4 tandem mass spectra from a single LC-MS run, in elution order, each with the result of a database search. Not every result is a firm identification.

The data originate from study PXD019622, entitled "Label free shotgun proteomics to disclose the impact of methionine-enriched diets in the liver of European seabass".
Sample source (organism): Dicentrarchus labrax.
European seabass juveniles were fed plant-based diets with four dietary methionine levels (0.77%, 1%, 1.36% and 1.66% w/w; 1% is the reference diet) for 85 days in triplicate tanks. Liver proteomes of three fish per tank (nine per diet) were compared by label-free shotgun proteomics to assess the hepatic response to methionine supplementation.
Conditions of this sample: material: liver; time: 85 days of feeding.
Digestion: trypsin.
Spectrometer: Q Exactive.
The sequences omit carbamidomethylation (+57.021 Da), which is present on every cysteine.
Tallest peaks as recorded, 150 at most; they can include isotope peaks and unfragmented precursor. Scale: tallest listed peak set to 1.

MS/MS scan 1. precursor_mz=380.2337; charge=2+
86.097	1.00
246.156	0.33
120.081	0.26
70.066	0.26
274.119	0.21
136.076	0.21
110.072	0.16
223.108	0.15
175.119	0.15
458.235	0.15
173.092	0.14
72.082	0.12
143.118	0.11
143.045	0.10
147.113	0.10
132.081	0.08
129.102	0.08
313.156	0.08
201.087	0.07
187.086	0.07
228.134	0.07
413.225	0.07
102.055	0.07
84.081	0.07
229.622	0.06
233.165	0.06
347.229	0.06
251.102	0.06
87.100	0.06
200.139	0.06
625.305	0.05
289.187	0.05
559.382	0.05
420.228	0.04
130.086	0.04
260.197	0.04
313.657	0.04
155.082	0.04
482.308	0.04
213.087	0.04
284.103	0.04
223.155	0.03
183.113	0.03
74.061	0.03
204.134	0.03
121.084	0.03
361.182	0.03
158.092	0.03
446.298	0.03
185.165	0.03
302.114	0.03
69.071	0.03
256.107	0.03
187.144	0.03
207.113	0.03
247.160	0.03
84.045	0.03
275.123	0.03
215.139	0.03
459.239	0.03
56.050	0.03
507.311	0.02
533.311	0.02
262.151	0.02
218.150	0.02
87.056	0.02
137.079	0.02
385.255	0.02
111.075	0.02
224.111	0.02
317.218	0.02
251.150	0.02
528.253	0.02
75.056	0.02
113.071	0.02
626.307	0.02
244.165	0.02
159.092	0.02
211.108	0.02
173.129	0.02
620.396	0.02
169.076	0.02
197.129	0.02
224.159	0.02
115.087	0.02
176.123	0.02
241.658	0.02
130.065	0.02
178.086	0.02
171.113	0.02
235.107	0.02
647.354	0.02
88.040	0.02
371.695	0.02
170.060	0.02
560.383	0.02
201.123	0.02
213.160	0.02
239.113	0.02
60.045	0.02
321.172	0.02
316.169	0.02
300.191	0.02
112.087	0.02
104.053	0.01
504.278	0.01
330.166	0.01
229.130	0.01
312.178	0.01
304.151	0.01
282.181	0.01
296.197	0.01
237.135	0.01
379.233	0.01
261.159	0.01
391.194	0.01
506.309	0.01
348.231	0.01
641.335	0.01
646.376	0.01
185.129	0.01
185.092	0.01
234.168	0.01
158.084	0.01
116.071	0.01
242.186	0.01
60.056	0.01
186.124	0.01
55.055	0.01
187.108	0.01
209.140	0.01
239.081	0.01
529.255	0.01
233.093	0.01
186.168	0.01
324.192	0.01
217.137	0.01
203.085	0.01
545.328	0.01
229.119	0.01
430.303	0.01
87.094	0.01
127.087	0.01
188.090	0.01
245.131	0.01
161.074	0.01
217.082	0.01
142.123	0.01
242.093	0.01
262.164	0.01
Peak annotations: 74.061 immonium T | 84.081 immonium K-NH3 | 86.097 immonium L/I | 87.100 immonium L/I+i | 88.040 immonium D | 129.102 y1-H2O | 130.086 y1-NH3 | 147.113 y1 | 186.124 y2-H2O | 187.108 y2-NH3 | 187.144 a2 | 197.129 b2-H2O | 204.134 y2 | 215.139 b2 | 300.191 y3-NH3 | 317.218 y3 | 330.166 b3 | 430.303 y4 | 545.328 y5 | 646.376 y6
Suggested sequence: ITDIIGK
Chance of being right: 50%
Lower-ranked matches: AEIVSLK (25%)

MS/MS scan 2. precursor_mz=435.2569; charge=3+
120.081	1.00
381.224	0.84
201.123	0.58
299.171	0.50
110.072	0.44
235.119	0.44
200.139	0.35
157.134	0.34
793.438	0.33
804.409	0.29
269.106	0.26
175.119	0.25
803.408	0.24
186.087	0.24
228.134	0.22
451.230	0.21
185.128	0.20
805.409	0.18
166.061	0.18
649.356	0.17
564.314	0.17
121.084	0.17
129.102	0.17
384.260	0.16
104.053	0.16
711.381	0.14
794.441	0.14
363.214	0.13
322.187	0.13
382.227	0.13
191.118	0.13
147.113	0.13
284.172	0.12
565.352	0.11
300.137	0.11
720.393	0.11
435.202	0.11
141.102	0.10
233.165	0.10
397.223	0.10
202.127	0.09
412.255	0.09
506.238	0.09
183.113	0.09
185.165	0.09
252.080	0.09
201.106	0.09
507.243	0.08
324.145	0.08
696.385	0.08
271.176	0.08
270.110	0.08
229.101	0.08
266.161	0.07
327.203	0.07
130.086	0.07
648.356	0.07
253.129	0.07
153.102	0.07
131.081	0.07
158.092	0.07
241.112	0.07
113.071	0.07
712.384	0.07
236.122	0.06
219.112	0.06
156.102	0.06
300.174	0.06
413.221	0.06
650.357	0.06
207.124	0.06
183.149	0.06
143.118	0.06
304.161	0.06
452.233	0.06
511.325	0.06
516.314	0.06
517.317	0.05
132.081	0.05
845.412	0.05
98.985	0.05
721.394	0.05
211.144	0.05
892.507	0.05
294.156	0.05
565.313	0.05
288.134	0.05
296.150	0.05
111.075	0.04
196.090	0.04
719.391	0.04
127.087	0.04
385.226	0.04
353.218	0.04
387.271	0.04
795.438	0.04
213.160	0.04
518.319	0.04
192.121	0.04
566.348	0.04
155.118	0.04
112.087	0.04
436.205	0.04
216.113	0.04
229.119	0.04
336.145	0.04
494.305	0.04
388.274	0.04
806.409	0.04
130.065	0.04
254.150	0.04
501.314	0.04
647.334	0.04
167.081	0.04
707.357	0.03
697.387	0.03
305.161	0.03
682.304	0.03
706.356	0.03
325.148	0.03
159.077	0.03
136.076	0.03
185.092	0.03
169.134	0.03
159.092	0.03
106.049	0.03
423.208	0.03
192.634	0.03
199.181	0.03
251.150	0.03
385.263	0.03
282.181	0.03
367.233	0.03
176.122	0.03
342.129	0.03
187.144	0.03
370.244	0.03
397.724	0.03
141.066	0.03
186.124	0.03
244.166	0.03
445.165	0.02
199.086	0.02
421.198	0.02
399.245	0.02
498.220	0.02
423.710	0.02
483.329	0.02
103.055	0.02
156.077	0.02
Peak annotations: -
Suggested sequence: unidentified

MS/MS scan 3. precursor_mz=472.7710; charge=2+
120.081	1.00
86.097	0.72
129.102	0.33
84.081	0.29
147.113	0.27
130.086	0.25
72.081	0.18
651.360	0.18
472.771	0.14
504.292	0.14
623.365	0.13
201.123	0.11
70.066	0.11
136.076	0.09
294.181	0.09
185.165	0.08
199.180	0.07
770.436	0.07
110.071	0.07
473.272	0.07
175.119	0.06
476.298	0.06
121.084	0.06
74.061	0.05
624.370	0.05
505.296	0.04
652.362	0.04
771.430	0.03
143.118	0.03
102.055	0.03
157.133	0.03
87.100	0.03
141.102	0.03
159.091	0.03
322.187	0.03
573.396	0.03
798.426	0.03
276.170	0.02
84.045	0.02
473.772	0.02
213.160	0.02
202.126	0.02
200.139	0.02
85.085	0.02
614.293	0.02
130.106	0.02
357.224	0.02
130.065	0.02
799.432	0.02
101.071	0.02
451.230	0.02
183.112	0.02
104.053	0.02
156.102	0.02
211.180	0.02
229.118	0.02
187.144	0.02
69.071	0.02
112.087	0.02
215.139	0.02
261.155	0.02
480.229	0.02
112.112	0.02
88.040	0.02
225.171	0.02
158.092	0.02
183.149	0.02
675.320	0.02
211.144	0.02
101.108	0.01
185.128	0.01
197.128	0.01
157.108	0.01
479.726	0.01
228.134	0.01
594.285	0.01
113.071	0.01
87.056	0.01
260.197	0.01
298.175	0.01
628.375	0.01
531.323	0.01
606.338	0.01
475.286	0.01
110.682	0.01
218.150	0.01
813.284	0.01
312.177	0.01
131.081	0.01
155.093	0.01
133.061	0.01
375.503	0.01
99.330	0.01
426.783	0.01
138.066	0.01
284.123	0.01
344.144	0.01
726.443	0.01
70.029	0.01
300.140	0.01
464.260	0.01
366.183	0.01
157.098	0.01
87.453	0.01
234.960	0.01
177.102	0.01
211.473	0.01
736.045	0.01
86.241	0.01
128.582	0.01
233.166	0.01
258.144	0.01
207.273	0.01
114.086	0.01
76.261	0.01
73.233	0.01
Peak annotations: -
Suggested sequence: none found

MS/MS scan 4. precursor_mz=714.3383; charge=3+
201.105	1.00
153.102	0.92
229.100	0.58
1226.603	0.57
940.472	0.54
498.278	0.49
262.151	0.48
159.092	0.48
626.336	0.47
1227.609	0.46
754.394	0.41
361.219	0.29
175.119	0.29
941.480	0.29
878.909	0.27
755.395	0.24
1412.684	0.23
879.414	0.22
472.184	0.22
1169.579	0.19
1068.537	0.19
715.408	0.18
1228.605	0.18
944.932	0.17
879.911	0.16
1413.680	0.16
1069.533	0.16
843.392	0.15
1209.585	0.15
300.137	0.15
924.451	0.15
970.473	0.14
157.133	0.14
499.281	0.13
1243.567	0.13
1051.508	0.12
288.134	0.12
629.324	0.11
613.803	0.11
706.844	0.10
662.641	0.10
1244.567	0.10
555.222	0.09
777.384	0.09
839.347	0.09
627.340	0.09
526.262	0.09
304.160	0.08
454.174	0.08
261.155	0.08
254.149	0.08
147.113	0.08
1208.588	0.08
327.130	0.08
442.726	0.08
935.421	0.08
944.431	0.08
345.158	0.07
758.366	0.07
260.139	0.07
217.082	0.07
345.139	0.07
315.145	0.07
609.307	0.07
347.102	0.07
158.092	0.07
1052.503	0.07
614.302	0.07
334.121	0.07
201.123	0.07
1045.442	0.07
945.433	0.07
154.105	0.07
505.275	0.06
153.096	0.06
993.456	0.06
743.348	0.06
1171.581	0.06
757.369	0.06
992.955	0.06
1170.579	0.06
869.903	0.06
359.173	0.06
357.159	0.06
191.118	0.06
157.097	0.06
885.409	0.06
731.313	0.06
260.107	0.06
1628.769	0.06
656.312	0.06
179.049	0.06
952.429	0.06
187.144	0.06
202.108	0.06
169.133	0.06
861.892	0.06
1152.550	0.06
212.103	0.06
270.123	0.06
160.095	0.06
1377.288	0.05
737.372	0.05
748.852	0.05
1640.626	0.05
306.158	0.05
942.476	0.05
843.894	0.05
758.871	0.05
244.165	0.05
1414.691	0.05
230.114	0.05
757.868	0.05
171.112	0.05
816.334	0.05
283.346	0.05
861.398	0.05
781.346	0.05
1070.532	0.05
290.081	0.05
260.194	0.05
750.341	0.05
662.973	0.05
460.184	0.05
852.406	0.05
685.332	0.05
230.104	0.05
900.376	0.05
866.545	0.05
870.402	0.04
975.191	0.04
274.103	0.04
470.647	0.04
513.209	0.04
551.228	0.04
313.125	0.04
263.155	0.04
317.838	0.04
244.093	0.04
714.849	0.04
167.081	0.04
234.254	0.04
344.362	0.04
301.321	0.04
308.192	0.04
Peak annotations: -
Suggested sequence: no reliable match